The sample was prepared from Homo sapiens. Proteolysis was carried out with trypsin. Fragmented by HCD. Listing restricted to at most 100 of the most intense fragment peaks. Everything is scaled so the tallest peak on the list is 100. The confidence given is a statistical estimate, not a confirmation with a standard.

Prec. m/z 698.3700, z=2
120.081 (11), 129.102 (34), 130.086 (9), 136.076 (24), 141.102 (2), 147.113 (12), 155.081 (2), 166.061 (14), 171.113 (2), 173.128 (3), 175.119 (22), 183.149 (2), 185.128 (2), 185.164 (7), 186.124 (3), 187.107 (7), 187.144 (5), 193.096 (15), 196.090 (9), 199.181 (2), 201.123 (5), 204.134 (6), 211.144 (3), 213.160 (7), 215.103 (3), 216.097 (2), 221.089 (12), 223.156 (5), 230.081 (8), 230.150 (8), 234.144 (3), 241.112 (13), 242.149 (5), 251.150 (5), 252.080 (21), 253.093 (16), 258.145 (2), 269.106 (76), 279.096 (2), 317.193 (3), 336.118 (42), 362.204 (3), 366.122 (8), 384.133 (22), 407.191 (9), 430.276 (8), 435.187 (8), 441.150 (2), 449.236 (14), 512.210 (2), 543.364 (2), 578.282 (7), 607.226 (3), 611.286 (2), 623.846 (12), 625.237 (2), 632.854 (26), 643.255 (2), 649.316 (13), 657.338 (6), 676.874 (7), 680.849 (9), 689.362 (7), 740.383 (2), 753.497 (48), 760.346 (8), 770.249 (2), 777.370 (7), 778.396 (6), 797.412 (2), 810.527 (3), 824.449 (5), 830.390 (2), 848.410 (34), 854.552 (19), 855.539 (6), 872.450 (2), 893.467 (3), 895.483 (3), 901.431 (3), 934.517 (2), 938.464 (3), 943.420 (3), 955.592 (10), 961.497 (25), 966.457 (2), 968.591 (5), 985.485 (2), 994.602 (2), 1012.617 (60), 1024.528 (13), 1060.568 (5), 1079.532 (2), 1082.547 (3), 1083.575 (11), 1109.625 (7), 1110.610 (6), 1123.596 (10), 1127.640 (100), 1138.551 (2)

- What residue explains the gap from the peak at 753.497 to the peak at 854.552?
  Observed 101.055, residue mass 101.048, matched to threonine (T).

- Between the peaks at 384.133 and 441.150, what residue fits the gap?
  Measured gap 57.017 versus residue mass 57.021: a match to glycine (G).

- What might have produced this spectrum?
  MHDGTTPLILAAR, probability 0.99

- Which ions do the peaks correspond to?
  175.12 y(1)
183.15 int(PL-28)
185.13 int(LA)
211.14 int(PL)
241.11 a(2)
253.09 int(HD)
269.11 b(2)
317.19 y(3)
366.12 b(3)-18
384.13 b(3)
430.28 y(4)
441.15 b(4)
543.36 y(5)
623.85 y(12)-18(2+)
625.24 b(6)-18
632.85 y(12)(2+)
643.26 b(6)
689.36 parent-18(2+)
753.50 y(7)
854.55 y(8)
955.59 y(9)
994.60 y(10)-18
1012.62 y(10)
1109.63 y(11)-18
1110.61 y(11)-17
1127.64 y(11)

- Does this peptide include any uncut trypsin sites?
  Missed sites: 0.

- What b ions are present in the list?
  b2, b3, b4 and b6.

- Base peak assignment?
  The identity of the m/z 1127.640 peak is y(11): the last 11 residues (DGTTPLILAAR), charge 1+.

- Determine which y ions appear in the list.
  y1, y3, y4, y5, y7, y8, y9, y10, y11 and y12.